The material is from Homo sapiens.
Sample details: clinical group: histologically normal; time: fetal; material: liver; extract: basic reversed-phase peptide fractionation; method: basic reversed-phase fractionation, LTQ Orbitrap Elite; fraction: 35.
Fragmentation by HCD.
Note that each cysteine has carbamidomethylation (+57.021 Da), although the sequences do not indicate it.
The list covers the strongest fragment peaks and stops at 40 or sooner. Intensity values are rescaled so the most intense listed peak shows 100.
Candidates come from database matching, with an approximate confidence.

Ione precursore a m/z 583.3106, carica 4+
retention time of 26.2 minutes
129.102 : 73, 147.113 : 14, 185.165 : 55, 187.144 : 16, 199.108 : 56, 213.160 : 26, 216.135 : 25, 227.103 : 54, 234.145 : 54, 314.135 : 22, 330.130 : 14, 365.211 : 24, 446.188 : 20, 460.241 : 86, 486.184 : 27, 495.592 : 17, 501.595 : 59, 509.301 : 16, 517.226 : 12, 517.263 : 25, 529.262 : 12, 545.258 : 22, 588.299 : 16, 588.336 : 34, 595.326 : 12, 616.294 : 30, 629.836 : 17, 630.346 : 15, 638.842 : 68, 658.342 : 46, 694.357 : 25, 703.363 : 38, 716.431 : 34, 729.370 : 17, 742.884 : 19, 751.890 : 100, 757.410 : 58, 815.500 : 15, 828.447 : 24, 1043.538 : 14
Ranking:
1. VLSKDDVAPESGDTTVKKPESK: 99%
Molecular formula: C99H168N26O38 | Monoisotopic mass: 2329.2013 Da | Mass error: +5.1 ppm | Explained intensity: 85% | Observed mass: 2329.213 Da | Residues the ladder does not order: V1-L2, S3-D6, G12-D13, P19-E20
Ions assigned: {"129.10": "y1-H2O+", "147.11": "y1+", "185.17": "a2+", "199.11": "internal-PE-CO", "213.16": "b2+", "216.14": "y2-H2O+", "227.10": "internal-PE", "234.15": "y2+", "314.14": "internal-PES", "330.13": "internal-DDV", "446.19": "internal-SKDD", "460.24": "y4+", "486.18": "internal-PESGD", "501.60": "y14+++", "509.30": "y9++", "588.34": "y5+", "595.33": "y11++", "629.84": "y12-H2O++", "630.35": "a6+", "638.84": "y12++", "658.34": "b6+", "694.36": "y13-H2O++", "703.36": "y13++", "716.43": "y6+", "742.88": "y14-H2O++", "751.89": "y14++", "757.41": "b7+", "815.50": "y7+", "828.45": "b8+"}